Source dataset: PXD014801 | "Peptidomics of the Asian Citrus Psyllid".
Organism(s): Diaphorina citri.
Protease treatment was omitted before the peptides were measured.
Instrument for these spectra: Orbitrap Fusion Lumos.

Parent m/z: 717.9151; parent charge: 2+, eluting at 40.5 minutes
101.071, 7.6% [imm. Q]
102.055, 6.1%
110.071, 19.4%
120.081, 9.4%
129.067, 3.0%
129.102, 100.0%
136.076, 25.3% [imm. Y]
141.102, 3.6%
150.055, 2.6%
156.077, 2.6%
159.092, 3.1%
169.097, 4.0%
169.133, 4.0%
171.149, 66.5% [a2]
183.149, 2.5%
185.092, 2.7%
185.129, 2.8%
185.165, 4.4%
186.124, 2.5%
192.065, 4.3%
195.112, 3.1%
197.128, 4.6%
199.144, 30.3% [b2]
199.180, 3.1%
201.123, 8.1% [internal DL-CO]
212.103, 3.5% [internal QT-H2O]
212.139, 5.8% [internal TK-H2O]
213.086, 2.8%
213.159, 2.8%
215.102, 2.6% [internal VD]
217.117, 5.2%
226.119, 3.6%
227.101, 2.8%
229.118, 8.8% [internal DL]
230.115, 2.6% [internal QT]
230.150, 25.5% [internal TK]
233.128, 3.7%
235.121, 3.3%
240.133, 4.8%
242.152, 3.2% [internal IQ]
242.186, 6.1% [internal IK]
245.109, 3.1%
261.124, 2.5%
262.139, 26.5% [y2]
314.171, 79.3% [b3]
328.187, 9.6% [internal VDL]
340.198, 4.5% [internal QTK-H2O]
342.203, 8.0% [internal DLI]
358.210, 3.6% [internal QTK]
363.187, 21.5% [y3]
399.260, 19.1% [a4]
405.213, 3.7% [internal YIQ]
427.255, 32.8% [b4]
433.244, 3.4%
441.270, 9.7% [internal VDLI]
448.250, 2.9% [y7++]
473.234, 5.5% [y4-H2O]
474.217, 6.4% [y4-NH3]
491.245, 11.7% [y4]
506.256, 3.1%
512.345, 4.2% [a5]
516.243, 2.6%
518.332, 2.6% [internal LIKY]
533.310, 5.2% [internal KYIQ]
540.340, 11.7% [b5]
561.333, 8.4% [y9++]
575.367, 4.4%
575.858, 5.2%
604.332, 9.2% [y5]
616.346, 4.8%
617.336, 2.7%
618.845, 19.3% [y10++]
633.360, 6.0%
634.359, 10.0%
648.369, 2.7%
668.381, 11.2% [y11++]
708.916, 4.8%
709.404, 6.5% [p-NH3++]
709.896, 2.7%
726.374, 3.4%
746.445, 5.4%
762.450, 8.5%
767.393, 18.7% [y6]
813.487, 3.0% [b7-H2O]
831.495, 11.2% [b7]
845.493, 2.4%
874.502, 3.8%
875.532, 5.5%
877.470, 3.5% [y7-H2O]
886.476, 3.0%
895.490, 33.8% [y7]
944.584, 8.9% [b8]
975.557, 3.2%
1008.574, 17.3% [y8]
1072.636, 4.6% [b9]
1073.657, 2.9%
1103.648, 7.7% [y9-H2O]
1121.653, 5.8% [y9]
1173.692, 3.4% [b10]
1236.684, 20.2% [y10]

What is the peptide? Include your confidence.
VVDLIKYIQTKD (confident)

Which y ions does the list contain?
y2, y3, y4, y5, y6, y7, y8, y9, y10 and y11.